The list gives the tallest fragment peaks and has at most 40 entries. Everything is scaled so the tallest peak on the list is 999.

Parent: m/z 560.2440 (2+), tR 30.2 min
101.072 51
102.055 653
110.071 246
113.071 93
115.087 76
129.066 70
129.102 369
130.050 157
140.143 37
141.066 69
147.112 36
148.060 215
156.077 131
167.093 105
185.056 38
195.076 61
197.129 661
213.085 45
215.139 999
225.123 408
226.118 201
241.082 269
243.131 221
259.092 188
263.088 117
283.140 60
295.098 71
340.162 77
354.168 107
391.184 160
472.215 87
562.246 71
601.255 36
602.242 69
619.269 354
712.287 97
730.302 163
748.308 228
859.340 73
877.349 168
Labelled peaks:
102.055  a1+
130.050  y1-H2O+
148.060  y1+
215.139  a2+
225.123  b2-H2O+
241.082  internal-EE-H2O
243.131  b2+
259.092  internal-EE
263.088  y2+
354.168  b3-H2O+
391.184  y3+
562.246  y5+
601.255  y6-H2O+
602.242  y6-NH3+
619.269  y6+
712.287  b7-NH3+
730.302  y7-H2O+
748.308  y7+
859.340  y8-H2O+
877.349  y8+
Proposed sequence: ELEEGGNKDE (99%)
PTMs: none
Chemical formula: C44H70N12O22
Monoisotopic mass: 1118.4728 Da
Precursor mass error: +0.6 ppm
Cleavages seen: 7 of 9
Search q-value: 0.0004
Source protein: WAP four-disulfide core domain protein 12 (WFDC12, Q8WWY7)
Measured neutral mass: 1118.473 Da
Termini: one end was not made by the enzyme

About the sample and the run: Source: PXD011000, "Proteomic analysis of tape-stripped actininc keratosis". Sample: Homo sapiens. Sample conditions: material: skin stratum corneum (tape strip); clinical group: actinic keratosis lesion. The protease used was trypsin. Instrument: Q Exactive (fragmentation by HCD).